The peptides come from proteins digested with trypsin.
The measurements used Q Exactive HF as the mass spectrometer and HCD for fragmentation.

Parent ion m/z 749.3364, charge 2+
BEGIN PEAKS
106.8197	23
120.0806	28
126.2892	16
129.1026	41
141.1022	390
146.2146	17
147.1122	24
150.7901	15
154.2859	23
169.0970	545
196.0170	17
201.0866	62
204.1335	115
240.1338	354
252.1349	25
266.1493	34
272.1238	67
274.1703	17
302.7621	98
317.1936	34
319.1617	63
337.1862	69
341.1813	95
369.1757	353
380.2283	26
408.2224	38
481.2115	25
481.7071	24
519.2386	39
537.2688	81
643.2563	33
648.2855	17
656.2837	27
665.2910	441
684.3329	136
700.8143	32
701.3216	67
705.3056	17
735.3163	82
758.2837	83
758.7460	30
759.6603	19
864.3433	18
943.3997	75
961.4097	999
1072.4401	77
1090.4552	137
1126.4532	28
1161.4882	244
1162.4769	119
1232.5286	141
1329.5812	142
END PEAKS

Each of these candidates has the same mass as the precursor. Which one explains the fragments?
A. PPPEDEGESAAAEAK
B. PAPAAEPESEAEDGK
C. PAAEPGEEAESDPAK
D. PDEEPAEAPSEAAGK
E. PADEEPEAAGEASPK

Option B. Per candidate, the matched b and y ions number 3 for A, 20 for B, 7 for C, 3 for D and 5 for E.

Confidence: 0.99
Assignments: 147.1122 y1; 204.1335 y2; 319.1617 y3; 519.2386 y5; 648.2855 y6; 735.3163 y7; 864.3433 y8; 961.4097 y9; 481.2115 y9^2; 1090.4552 y10; 1161.4882 y11; 1232.5286 y12; 1329.5812 y13; 665.2910 y13^2; 700.8143 y14^2; 169.0970 b2; 266.1493 b3; 337.1862 b4; 408.2224 b5; 537.2688 b6; 129.1026 y1-H2O; 943.3997 y9-H2O; 1072.4401 y10-H2O; 656.2837 y13-H2O^2; 141.1022 a2; 380.2283 a5; 201.0866 int AE; 240.1338 int APA; 272.1238 int AAE; 369.1757 int PAAE; 643.2563 int PESEAE